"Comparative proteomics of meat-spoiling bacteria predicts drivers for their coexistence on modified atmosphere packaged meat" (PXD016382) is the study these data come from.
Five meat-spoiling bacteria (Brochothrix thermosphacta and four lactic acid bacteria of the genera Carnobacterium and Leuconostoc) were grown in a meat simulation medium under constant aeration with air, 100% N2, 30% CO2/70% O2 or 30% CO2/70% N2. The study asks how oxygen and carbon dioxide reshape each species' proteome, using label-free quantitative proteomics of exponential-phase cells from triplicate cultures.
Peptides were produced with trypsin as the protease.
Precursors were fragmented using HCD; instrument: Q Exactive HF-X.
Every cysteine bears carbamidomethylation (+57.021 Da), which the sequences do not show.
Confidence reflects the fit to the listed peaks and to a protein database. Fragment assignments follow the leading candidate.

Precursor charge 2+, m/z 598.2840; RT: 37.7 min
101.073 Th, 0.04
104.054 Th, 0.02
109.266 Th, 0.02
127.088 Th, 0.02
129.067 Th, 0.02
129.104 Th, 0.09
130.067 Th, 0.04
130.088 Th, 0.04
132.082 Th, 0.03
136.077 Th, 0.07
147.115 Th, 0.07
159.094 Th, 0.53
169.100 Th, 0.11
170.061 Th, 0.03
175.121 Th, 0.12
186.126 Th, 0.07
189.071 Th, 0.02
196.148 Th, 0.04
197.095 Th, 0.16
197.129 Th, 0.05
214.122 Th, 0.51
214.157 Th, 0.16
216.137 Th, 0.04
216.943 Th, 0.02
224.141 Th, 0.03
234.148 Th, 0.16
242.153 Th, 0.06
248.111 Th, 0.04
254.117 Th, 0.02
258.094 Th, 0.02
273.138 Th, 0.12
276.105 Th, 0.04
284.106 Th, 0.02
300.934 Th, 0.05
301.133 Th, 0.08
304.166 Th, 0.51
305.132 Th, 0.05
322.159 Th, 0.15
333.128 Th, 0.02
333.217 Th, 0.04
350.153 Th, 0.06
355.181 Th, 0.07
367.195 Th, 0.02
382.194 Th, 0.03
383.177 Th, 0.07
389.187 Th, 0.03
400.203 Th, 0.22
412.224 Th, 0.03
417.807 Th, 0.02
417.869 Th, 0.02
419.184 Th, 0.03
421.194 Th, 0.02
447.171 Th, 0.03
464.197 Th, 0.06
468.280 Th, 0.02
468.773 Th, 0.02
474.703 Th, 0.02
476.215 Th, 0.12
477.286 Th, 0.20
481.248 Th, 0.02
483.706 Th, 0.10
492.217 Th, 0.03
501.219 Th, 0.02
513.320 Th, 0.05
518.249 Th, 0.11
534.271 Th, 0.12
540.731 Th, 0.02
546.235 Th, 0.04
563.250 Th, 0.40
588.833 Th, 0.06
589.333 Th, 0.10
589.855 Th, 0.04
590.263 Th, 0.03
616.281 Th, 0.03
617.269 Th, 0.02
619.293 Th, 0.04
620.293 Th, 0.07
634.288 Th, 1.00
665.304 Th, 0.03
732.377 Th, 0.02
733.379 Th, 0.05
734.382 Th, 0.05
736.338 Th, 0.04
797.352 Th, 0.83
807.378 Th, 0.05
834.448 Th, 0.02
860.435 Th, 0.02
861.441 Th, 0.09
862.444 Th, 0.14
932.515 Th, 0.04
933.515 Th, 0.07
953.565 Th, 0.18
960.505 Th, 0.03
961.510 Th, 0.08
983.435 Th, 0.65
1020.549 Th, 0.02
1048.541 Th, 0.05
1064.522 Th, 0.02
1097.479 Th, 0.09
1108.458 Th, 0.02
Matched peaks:
| m/z | ion |
|---|---|
| 234.148 | y2 |
| 129.104 | y1-H2O |
| 147.115 | y1 |
| 807.378 | y8 |
| 130.088 | y1-NH3 |
| 216.137 | y2-H2O |
| 248.111 | a3 |
| 736.338 | y7 |
| 276.105 | b3 |
| 665.304 | y6 |
| 389.187 | b4 |
| 104.054 | M immonium |
| 1064.522 | y11 |
| 189.071 | b2 |
| 258.094 | b3-H2O |
Proposed peptide: MGSLAAMENGSK (highly likely)
Formula: C47H82N14O18S2; Explained intensity: 8%; Taxon: Brochothrix thermosphacta; Precursor neutral mass: 1194.553 Da; Cleavage: one end was not made by the enzyme; Residues the ladder does not order: M7-G10